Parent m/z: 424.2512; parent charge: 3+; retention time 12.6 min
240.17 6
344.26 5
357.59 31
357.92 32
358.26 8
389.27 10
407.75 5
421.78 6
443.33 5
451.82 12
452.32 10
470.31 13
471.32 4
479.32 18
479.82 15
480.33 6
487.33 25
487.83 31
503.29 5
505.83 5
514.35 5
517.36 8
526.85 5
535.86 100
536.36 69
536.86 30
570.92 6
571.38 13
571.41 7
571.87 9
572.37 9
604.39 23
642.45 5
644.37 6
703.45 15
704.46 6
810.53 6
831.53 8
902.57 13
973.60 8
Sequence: [Acetyl]-SAPAAKVSKKEL
Probability correct: 99%
Elemental formula: C56H99N15O18
Theoretical neutral mass: 1269.7293 Da
Precursor error: +2.0 ppm
Bond coverage: 10 of 11
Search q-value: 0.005
Protein match: Isoform 2 of Protein SET (SET, Q01105-2)
Residues: 2-13
Organism: Homo sapiens
Observed mass: 1269.732 Da
Order taken from the database: E11-L12
Peaks accounted for:
y10+++	357.92
y3+	389.27
y8++	451.82
y9++	487.33
b10++	505.83
y4+	517.36
y10-H2O++	526.85
y10++	535.86
y11++	571.38
y5+	604.39
y6+	703.45
y6+ iso1	704.46
y7+	831.53
y8+	902.57
y9+	973.60

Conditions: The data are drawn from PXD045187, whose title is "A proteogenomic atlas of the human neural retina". The sample derives from Homo sapiens. Sample conditions: material: neural retina; clinical group: healthy (no visual impairment). The digestion used chymotrypsin. Analysis was carried out on timsTOF Pro 2. Fragment m/z values are accurate only to about 0.5.